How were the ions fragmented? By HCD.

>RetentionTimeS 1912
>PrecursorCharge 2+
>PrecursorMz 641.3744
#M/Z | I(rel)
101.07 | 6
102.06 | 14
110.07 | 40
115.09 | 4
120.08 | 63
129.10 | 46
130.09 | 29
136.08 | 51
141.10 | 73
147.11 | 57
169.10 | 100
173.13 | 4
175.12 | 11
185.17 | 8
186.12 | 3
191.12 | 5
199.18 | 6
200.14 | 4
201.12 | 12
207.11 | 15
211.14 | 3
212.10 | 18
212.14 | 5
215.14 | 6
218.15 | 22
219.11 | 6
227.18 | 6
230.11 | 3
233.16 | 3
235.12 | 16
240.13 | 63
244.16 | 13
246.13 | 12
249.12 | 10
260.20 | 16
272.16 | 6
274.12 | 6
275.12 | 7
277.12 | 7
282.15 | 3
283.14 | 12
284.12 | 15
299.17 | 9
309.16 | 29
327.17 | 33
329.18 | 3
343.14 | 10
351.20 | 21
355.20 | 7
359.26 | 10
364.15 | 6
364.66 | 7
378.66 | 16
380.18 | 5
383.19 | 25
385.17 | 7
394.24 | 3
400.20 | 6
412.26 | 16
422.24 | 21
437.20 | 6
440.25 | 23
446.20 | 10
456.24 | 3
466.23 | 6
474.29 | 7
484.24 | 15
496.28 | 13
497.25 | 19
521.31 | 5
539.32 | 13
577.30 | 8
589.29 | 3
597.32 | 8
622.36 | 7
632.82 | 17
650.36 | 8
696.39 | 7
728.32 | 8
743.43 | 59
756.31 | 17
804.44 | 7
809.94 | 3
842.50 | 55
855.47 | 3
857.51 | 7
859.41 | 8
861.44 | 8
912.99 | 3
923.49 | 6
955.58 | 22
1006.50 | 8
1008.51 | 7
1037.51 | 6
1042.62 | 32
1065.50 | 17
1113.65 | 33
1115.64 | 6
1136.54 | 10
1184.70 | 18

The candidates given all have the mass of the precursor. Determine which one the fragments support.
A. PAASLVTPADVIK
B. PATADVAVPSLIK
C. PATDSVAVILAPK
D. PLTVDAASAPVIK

PAASLVTPADVIK, listed as A.

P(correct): 99%
Identified fragments: 129.10 y1-H2O, 130.09 y1-NH3, 141.10 a2, 147.11 y1, 169.10 b2, 173.13 internal-SL-CO, 201.12 internal-SL, 212.10 internal-AAS-H2O, 212.14 a3, 230.11 internal-AAS, 240.13 b3, 260.20 y2, 272.16 internal-ASL, 284.12 internal-PAD, 299.17 a4, 309.16 b4-H2O, 327.17 b4, 359.26 y3, 383.19 internal-PADV, 385.17 internal-TPAD, 412.26 a5, 422.24 b5-H2O, 440.25 b5, 474.29 y4, 496.28 internal-PADVI, 521.31 b6-H2O, 539.32 b6, 622.36 b7-H2O, 743.43 y7, 842.50 y8, 923.49 b10, 955.58 y9, 1042.62 y10, 1113.65 y11, 1184.70 y12